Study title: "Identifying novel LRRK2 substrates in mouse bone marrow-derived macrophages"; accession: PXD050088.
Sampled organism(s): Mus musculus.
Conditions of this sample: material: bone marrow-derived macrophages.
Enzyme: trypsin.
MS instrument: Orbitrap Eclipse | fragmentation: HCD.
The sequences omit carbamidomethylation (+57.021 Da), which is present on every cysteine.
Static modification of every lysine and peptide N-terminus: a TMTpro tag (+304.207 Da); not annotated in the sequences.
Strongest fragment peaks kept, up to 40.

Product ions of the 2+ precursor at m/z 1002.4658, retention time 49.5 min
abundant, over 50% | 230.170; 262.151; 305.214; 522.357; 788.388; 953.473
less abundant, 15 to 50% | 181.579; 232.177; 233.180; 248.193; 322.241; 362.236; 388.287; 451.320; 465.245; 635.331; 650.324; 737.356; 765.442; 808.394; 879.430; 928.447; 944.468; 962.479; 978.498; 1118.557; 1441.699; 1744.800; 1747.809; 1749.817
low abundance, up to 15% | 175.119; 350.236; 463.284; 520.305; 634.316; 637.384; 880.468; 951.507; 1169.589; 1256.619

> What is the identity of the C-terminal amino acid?
Arginine, symbol R.

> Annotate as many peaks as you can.
175.119	y1
262.151	y2
634.316	y6
788.388	y8
465.245	b1
650.324	b3
737.356	b4
808.394	b5
879.430	b6
978.498	b7
928.447	y10-H3PO4
1169.589	y13-H3PO4
1256.619	y14-H3PO4
1441.699	y16-H3PO4
1118.557	b9-H3PO4
953.473	precursor-H3PO4^2+
305.214	cleaved tag

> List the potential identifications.
CGQSAAVAS[+79.9663]PGGSIDSR
Posterior probability: 0.99
Other possibilities: none

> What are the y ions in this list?
y1, y2, y6 and y8.

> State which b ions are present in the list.
b1, b3, b4, b5, b6 and b7.

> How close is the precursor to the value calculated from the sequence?
+3.3 ppm, based on a calculated m/z of 1002.4625.

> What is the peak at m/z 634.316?
That peak, m/z 634.316, is y6: the last 6 residues (GSIDSR), charge 1+.